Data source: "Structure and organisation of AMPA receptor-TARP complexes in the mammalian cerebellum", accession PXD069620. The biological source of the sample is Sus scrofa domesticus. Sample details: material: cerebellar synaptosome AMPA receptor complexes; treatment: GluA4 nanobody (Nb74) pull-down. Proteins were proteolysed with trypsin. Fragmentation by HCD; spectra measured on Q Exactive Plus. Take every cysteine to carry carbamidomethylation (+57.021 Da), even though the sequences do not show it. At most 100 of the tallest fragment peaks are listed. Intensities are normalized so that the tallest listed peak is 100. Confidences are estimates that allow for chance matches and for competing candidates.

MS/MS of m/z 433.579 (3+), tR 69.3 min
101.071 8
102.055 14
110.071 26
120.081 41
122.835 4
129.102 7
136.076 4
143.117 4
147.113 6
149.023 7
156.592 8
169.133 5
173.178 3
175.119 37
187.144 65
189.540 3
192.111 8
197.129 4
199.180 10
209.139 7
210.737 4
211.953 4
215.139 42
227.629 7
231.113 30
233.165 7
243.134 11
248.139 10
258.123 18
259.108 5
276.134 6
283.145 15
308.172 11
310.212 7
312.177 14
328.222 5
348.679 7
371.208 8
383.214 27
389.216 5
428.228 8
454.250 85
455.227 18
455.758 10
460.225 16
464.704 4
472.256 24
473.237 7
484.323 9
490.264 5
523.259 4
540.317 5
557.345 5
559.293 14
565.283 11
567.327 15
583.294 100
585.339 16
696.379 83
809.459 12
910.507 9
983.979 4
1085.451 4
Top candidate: QFITILEAAHR - firm
Monoisotopic mass: 1297.7143 Da
Matched intensity: 76%
Bond coverage: 9 of 10
Marked peaks:
583.294 → y5
454.250 → y4
696.379 → y6
187.144 → int(IT-CO)
215.139 → int(IT)
120.081 → imm F
175.119 → y1
383.214 → y3
110.071 → imm H
472.256 → b4-H2O
258.123 → b2-H2O
585.339 → b5-H2O
283.145 → y5-H2O^2
312.177 → y2
102.055 → imm E
809.459 → y7
565.283 → y5-H2O
243.134 → int(LE)
248.139 → a2
455.758 → y8^2
910.507 → y8
371.208 → b3-H2O
156.592 → y2^2
101.071 → a1
192.111 → y3^2
310.212 → int(ITI-H2O)
227.629 → y4^2
473.237 → b4-NH3
276.134 → b2
259.108 → b2-NH3
490.264 → b4
389.216 → b3
328.222 → int(ITI)
197.129 → int(IT-H2O)